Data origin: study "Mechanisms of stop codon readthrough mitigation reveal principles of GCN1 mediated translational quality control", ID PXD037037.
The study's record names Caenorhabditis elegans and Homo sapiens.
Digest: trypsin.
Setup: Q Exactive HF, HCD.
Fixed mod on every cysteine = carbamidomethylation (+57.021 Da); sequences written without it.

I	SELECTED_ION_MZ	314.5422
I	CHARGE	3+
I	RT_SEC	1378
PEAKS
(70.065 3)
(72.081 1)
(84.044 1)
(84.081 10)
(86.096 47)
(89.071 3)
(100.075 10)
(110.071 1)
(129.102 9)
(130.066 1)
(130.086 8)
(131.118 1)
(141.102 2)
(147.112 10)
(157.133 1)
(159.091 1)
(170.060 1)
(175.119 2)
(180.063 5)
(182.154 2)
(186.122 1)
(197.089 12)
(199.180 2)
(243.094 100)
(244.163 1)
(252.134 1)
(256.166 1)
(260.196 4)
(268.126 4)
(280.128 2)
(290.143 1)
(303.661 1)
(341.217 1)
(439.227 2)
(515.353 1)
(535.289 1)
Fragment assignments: 147.11 -> y1, 260.20 -> y2, 129.10 -> y1-H2O, 130.09 -> y1-NH3, 84.04 -> immonium Q-NH3, 84.08 -> immonium K-NH3, 86.10 -> immonium L/I
Best hit: QIQKAIIK - fairly high, 90%
Modified residues: none
Elemental formula: C43H80N12O11
Intensity explained: 35%
Organism: Homo sapiens
Precursor neutral mass: 940.605 Da